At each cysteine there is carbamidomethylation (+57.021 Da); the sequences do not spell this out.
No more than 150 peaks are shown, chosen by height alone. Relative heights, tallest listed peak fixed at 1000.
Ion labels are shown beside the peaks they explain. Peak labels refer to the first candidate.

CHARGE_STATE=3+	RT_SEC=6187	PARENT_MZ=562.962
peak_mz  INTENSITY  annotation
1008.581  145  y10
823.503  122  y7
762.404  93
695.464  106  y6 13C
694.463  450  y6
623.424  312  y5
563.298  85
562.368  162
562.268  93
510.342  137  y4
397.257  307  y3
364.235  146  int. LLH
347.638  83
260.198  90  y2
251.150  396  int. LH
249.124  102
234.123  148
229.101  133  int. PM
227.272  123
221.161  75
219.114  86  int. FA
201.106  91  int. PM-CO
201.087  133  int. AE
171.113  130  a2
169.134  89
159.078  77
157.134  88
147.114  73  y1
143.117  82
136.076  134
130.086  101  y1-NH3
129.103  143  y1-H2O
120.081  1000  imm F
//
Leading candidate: TPMMFAGGAEALLHLK (confidence 0.99)
Chemical formula: C76H123N19O20S2
Share of listed intensity explained: 74%
Bond coverage: 8 of 15
Observed mass: 1685.864 Da
Order not shown by the fragments: T1-A6, G7-A9

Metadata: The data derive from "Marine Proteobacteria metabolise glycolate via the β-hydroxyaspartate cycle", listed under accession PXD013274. organism=Paracoccus denitrificans PD1222. The sample: strain: PD1222; material: cells; time: mid-exponential phase; extract: SDS lysate, tryptic peptides (SP3). Digestion: trypsin. Instrument = Q Exactive.